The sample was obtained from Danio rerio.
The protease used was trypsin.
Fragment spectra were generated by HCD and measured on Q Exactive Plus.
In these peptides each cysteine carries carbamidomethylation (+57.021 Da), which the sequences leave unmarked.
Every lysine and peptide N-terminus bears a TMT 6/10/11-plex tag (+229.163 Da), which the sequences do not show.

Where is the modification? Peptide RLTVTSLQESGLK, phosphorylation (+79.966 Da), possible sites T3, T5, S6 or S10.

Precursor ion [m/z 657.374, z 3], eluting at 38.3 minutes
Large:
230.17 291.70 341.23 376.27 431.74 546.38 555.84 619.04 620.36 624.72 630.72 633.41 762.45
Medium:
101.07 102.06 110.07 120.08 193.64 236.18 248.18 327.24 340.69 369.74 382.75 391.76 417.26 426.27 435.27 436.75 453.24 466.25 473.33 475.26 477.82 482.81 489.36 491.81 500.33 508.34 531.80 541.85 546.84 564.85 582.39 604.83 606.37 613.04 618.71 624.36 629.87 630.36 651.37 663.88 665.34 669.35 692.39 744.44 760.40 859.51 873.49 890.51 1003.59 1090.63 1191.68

T3 is the site: RLT[+79.9663]VTSLQESGLK. With the modification on T3 there is a fit to b3++ at 340.69 and y9 at 1191.68; with it on T5 there is not. A modification at T3 accounts for b3++ at 340.69, y8 at 1090.63 and y9 at 1191.68, whereas one at S6 does not. What is seen for y4 at 633.41, y5 at 762.45 and y6 at 890.51 fits T3 and does not fit S10.

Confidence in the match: 0.99
Matched peaks: 376.27 = y1 | 624.72 = p-H3PO4+++ | 633.41 = y4 | 291.70 = b3-H3PO4++ | 762.45 = y5 | 546.38 = y3 | 341.23 = b4-H3PO4++ | 431.74 = b5-H2O++ | 230.17 = intact tag | 555.84 = b8-H3PO4++ | 620.36 = b9-H3PO4++ | 890.51 = y6 | 531.80 = b7-H2O++ | 604.83 = b8++ | 489.36 = y2 | 475.26 = b6-H2O++ | 582.39 = b3-H3PO4 | 1090.63 = y8 | 873.49 = y6-NH3 | 340.69 = b3++ | 744.44 = y5-H2O | 435.27 = b6-H3PO4++ | 436.75 = y6-H2O++ | 101.07 = immonium Q | 669.35 = b9++ | 663.88 = b10-H3PO4++ | 1003.59 = y7 | 391.76 = b5-H3PO4++ | 491.81 = b7-H3PO4++ | 1191.68 = y9 | 102.06 = immonium E | 692.39 = b11-H3PO4++ | 651.37 = p-H2O+++ | 193.64 = b1++